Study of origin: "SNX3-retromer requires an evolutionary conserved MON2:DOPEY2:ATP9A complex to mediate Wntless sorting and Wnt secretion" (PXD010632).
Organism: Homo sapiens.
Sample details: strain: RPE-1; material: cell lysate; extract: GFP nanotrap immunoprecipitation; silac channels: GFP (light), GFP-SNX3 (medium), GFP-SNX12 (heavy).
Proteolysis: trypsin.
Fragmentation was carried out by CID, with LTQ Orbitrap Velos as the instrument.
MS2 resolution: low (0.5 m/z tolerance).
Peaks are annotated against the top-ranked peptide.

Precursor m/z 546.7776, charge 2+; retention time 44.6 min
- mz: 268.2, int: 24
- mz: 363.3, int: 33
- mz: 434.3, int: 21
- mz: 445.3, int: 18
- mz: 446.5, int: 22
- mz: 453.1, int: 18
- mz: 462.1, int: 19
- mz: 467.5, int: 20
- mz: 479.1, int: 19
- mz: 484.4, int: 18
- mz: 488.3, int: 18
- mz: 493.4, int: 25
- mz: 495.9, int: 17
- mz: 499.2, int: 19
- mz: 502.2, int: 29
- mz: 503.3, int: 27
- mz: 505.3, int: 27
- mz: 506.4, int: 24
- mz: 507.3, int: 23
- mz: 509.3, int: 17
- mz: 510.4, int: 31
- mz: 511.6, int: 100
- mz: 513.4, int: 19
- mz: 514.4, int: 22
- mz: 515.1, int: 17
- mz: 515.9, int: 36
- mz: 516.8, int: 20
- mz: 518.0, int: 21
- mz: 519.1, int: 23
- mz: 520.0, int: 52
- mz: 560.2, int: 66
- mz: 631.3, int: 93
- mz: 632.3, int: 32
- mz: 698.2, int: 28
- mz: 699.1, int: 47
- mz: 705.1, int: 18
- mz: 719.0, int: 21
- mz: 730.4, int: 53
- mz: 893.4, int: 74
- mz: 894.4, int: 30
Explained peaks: y4 503.3, y5 560.2, y6 631.3, y7 730.4, y8 893.4, y9^2 511.6, b3 363.3, b4 462.1, b4-NH3 445.3, a4 434.3, y6 M+1 632.3, y8 M+1 894.4
Proposed peptide: AQYVAGNGFR[Label:13C(6)15N(4)]
Match confidence: 99%
Modified residues: a heavy SILAC label on R10 | Elemental formula: C42[13C]6H71N11[15N]4O14 | Cleavages seen: 6 of 9 | From protein: Anaphase-promoting complex subunit 4 (ANAPC4, Q9UJX5) | Precursor neutral mass: 1091.541 Da